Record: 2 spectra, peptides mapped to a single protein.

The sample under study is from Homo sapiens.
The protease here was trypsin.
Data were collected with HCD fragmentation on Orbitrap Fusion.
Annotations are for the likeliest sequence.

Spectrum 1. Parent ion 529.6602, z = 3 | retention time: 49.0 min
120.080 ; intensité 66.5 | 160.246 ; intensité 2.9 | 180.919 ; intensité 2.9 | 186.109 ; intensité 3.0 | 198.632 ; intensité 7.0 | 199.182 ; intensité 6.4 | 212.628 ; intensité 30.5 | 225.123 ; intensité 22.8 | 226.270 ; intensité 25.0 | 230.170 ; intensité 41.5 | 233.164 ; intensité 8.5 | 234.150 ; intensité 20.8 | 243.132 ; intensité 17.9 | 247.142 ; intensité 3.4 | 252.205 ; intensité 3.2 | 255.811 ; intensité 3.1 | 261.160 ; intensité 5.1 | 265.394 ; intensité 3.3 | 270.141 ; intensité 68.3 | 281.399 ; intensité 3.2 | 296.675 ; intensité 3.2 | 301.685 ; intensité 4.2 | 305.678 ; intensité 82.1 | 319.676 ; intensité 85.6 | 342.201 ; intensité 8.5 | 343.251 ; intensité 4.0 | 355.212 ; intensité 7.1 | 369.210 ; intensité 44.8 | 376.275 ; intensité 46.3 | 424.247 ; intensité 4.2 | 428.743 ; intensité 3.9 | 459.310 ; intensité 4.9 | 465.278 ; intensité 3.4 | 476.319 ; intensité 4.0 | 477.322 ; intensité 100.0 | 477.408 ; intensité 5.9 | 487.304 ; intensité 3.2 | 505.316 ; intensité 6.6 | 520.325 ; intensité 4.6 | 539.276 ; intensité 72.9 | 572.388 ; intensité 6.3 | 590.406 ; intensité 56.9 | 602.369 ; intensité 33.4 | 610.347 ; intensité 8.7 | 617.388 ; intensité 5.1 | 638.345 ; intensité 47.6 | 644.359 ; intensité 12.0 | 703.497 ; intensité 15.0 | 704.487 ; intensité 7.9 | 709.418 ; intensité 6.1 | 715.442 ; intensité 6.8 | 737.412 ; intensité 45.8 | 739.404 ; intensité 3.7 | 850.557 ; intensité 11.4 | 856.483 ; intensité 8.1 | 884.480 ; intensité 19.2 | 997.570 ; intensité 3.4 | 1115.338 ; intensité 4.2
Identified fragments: 376.275 -> y1; 477.322 -> y2; 590.406 -> y3; 850.557 -> y5; 424.247 -> b1; 212.628 -> b1(2+); 539.276 -> b2; 270.141 -> b2(2+); 638.345 -> b3; 319.676 -> b3(2+); 737.412 -> b4; 369.210 -> b4(2+); 884.480 -> b5; 997.570 -> b6; 459.310 -> y2-H2O; 610.347 -> a3; 709.418 -> a4; 856.483 -> a5; 233.164 -> FL-CO internal; 247.142 -> VF internal; 261.160 -> FL internal; 120.080 -> Imm-F; 230.170 -> intact tag
Peptide: (+229.16)-H(+57.02)DVVFLITK(+229.16)
Conf.: 0.90

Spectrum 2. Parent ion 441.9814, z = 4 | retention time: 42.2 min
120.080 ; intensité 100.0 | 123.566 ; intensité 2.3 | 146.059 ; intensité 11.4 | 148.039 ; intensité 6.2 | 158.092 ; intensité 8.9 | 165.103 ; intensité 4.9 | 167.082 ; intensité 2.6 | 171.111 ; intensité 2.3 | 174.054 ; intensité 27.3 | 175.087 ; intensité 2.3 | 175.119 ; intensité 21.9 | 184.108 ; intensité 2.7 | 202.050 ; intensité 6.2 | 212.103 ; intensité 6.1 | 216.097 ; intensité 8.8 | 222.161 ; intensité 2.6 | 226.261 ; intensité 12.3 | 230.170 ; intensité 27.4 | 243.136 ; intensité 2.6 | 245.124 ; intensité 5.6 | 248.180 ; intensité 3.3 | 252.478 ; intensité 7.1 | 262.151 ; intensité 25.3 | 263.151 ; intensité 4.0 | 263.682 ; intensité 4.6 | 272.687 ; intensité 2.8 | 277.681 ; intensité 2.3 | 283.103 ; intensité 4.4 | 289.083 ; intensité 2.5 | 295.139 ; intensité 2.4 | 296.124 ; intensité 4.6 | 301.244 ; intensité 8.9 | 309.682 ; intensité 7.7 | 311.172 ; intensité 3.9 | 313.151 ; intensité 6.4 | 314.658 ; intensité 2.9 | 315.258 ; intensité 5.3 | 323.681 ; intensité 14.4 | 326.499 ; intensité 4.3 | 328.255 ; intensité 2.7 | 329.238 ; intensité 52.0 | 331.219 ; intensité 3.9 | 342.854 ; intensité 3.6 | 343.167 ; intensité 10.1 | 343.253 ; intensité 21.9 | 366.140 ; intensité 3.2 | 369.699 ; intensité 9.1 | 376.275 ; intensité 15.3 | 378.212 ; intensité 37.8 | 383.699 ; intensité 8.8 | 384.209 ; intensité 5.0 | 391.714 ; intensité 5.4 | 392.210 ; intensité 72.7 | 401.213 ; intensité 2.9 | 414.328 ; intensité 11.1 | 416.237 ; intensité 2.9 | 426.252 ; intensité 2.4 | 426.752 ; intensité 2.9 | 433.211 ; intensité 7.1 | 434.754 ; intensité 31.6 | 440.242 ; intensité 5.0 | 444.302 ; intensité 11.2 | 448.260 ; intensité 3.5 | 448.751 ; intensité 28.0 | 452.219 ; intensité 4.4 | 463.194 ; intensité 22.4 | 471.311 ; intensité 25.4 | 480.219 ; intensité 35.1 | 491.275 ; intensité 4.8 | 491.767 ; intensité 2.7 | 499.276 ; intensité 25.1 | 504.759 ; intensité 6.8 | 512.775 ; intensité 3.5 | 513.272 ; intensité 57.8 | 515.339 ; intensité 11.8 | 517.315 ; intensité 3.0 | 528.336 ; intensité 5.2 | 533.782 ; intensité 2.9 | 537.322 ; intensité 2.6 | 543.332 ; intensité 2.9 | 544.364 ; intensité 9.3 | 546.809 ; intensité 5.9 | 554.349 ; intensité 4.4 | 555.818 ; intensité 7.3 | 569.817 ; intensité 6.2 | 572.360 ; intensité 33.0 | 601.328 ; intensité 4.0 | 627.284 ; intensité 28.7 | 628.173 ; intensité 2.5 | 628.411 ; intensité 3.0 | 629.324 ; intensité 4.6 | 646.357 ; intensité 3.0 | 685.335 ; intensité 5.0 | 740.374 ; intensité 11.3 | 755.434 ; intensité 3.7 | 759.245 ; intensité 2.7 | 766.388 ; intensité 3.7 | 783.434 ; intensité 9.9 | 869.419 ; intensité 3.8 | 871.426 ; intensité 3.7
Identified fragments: 175.119 -> y1; 262.151 -> y2; 480.219 -> y3; 627.284 -> y4; 740.374 -> y5; 869.419 -> y6; 517.315 -> b2; 646.357 -> b3; 323.681 -> b3(2+); 392.210 -> b4(2+); 448.751 -> b5(2+); 513.272 -> b6(2+); 569.817 -> b7(2+); 158.092 -> y1-NH3; 245.124 -> y2-NH3; 463.194 -> y3-NH3; 629.324 -> b3-NH3; 766.388 -> b4-NH3; 383.699 -> b4-NH3(2+); 440.242 -> b5-NH3(2+); 504.759 -> b6-NH3(2+); 243.136 -> LE internal; 120.080 -> Imm-F; 230.170 -> intact tag
Peptide: (+229.16)-MREHLELFW(+31.99)SR
Conf.: 0.90

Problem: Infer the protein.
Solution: Clathrin heavy chain 1 (CLTC, Q00610).